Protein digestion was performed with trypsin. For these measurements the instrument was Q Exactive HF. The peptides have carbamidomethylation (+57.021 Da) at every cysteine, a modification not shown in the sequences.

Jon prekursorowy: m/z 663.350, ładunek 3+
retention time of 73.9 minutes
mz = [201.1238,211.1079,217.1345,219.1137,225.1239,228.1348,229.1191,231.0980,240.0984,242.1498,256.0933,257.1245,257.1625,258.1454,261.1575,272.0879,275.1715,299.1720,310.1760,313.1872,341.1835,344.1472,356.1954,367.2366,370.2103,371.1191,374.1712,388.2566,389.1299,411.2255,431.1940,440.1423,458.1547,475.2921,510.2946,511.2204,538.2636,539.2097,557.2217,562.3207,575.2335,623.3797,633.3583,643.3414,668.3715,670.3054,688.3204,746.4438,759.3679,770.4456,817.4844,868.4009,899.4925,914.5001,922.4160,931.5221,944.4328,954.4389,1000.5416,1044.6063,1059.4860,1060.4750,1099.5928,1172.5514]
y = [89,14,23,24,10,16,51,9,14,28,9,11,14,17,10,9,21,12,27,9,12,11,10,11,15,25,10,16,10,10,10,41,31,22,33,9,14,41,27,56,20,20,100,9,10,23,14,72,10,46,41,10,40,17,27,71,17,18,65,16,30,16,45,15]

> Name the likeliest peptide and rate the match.
EGSDSVLQQLNALASSLQK (firm)

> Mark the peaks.
275.1715  y2+
388.2566  y3+
475.2921  y4+
562.3207  y5+
633.3583  y6+
746.4438  y7+
817.4844  y8+
931.5221  y9+
1044.6063  y10+
389.1299  b4+
575.2335  b6+
688.3204  b7+
944.4328  b9+
257.1625  y2-H2O+
258.1454  y2-NH3+
914.5001  y9-NH3+
256.0933  b3-H2O+
371.1191  b4-H2O+
458.1547  b5-H2O+
557.2217  b6-H2O+
670.3054  b7-H2O+
299.1720  int(LNA)
356.1954  int(QLN)
370.2103  int(LQQ)

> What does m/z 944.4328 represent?
The m/z 944.4328 peak is b9+, meaning the first 9 residues (EGSDSVLQQ), charge 1+.

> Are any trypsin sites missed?
None.

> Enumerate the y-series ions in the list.
y2, y3, y4, y5, y6, y7, y8, y9 and y10.

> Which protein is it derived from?
Apolipophorin-3 (P80703), residues 65 to 83; it is shared, with other genes numbering 1.